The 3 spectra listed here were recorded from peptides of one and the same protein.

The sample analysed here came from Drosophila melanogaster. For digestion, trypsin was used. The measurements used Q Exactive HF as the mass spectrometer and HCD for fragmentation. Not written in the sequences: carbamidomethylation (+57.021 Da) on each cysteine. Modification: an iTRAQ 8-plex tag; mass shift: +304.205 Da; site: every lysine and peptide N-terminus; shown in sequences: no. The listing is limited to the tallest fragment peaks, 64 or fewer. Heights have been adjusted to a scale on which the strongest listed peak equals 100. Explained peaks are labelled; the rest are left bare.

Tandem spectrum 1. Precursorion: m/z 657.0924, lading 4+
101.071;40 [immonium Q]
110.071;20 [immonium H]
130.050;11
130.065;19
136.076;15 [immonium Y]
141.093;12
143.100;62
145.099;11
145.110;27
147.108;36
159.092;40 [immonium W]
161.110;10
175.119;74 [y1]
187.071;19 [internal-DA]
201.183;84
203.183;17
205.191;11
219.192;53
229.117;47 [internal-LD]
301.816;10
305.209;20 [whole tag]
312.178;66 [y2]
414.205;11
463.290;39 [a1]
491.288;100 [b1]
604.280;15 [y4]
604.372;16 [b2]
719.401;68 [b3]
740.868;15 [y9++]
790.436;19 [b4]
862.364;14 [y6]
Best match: WLDANQLADKEEYEHR (0.99)

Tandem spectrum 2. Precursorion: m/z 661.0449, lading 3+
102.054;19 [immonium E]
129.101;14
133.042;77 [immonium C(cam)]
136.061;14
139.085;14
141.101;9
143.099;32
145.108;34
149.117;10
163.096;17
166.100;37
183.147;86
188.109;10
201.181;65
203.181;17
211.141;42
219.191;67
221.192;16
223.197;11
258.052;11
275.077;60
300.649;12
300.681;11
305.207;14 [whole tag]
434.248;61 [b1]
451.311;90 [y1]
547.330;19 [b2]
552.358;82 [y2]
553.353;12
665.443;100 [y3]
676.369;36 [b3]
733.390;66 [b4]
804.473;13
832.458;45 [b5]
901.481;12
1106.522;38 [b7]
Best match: ELEGVCNPIITK (0.99)

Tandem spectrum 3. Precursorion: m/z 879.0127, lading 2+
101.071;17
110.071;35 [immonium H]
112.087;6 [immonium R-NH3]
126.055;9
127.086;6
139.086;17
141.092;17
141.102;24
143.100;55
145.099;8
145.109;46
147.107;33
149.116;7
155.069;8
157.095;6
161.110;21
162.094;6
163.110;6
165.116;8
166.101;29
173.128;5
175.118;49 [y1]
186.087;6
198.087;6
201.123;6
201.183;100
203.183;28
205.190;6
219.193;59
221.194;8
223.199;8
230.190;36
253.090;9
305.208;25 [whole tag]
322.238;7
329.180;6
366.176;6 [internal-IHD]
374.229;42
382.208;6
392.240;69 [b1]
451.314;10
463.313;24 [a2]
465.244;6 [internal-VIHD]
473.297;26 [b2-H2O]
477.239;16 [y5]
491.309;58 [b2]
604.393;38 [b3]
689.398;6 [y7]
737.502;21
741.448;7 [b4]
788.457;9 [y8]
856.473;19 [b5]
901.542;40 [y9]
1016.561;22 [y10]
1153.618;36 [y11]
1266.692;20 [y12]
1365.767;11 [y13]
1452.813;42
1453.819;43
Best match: SVIHDIVLVGGSTR (0.99)

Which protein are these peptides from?
Heat shock 70 kDa protein cognate 4 (Hsc70-4, P11147).

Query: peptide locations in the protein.
SVIHDIVLVGGSTR (329-342), WLDANQLADKEEYEHR (580-595), ELEGVCNPIITK (598-609).

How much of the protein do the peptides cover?
6%, that is 42 of 651 residues.